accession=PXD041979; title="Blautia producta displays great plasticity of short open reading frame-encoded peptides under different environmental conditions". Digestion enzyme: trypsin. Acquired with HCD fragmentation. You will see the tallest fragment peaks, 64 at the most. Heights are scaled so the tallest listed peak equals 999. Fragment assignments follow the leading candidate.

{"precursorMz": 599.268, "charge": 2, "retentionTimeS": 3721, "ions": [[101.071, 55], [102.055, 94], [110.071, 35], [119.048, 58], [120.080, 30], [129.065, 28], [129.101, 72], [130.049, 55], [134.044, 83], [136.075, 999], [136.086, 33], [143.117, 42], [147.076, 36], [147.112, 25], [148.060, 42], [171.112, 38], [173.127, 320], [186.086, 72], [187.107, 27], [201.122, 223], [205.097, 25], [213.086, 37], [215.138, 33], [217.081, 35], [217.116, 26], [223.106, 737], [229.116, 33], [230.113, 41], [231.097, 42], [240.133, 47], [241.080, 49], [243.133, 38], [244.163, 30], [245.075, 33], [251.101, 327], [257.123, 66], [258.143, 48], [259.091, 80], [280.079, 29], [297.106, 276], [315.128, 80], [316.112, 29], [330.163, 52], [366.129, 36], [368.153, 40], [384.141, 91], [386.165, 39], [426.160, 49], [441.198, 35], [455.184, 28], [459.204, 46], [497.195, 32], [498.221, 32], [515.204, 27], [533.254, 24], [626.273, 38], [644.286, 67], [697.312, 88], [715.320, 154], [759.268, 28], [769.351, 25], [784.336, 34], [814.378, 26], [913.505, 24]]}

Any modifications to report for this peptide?
No, there is none to report.

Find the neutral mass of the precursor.
With 1.00728 as the proton mass, (m/z − 1.00728) × 2 = 1196.521 Da.

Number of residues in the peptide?
11 residues.

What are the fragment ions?
immonium Q (101.071), immonium E (102.055), y1 (134.044), immonium Y (136.075), int AV-CO (143.117), int AV (171.112), a2 (173.127), int GQ (186.086), int VS (187.107), b2 (201.122), int LE-CO (215.138), int SY-CO (223.106), int EE-CO (231.097), int AVS-H2O (240.133), int EE-H2O (241.080), int LE (243.133), int SY (251.101), int GQA (257.123), int AVS (258.143), int EE (259.091), y2 (297.106), int EGQ (315.128), int EEG (316.112), b3 (330.163), y3-H2O (366.129), y3 (384.141), int EGQA (386.165), b4-H2O (441.198), b4 (459.204), b6-H2O (626.273), b6 (644.286), b7-H2O (697.312), b7 (715.320)

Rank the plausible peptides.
{"SLEEGQAVSYD": "very high"}

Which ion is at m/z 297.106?
That peak, m/z 297.106, is y2: the last 2 residues (YD), charge 1+.

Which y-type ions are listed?
y1, y2 and y3.

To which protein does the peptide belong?
Cold-shock protein (GXM18_07700, A0ABX6J5K1), residues 40 to 50.

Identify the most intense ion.
The signal at m/z 136.075 is annotated immonium Y: the immonium ion of tyrosine.